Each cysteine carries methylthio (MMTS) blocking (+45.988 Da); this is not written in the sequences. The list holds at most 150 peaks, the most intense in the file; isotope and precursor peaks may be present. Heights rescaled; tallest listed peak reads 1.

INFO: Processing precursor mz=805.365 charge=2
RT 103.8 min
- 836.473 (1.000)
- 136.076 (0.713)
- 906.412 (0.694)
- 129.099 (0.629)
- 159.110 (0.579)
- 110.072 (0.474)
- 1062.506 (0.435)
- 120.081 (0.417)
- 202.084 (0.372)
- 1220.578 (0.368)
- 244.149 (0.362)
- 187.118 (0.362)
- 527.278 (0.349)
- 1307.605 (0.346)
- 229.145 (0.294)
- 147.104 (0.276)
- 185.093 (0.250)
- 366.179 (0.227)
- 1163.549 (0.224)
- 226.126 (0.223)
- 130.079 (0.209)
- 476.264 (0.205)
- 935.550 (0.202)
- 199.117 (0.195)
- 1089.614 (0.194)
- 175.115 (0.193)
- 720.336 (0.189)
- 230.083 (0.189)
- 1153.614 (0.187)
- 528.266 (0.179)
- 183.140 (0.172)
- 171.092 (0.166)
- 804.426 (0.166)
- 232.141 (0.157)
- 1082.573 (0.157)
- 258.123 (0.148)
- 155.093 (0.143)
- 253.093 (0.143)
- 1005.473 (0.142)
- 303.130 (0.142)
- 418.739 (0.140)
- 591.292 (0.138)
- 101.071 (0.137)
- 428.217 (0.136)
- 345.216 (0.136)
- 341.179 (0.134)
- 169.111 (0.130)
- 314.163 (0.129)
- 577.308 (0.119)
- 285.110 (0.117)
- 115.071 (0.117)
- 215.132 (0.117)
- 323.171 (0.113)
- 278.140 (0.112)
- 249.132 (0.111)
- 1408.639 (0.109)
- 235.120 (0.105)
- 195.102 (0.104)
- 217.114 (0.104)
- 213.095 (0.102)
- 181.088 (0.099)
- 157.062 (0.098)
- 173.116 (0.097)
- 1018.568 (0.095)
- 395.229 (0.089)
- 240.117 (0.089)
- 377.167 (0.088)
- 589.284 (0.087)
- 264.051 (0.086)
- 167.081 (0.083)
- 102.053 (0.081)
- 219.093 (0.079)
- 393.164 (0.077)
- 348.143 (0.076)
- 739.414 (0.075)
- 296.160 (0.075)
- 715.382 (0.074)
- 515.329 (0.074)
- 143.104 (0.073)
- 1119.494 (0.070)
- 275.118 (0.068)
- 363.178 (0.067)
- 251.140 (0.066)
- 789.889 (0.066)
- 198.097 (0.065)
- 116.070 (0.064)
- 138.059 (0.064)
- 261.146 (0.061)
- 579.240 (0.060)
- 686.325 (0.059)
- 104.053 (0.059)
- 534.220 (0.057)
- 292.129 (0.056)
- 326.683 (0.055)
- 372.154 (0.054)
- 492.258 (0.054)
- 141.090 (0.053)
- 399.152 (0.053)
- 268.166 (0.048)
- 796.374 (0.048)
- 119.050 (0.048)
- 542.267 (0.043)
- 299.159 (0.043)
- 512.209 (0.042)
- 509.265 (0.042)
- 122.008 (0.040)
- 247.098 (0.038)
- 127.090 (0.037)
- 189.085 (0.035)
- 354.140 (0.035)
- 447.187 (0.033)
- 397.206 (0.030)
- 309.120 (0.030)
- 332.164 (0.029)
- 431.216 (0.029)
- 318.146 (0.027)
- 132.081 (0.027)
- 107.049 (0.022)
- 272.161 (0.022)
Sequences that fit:
#1 SNTSGTGVWEDMIGR (near certain)
Elemental formula: C66H104N20O25S
Calculated monoisotopic mass: 1608.7202 Da
Explained intensity: 21%
Backbone bonds with an ion: 12 of 14
Observed mass: 1608.715 Da
Order not shown by the fragments: S1-N2, M12-I13
Fragment matches:
- Imm-M, 104.053
- y1, 175.115
- b2, 202.084
- y2, 232.141
- b3, 303.130
- b4-H2O, 372.154
- b5, 447.187
- y4, 476.264
- y5, 591.292
- y6, 720.336
- y7, 906.412
- y8, 1005.473
- y9, 1062.506
- y10, 1163.549
- y11, 1220.578
- y12, 1307.605
- y13, 1408.639

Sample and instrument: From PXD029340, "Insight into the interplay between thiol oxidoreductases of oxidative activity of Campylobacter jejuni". The sample derives from Campylobacter jejuni subsp. jejuni 81116. The study characterises the oxidative Dsb disulfide-bond system of Campylobacter jejuni, combining structural and biochemical work on two monomeric DsbA proteins. Comparative proteomics of periplasmic extracts compared wild-type cells with a double mutant lacking DsbA1 and C8J_1298, with three biological replicates each, to identify Dsb substrates. Recorded for this sample: strain: 81116; genome: CP000814; material: cells; extract: periplasmic proteins (osmotic shock, TCA precipitation); medium: BHI with 5% fetal bovine serum; time: 16-18 h; setting: microaerobic, 37 °C. Digestion was done with trypsin. Mass spectrometer: Q Exactive.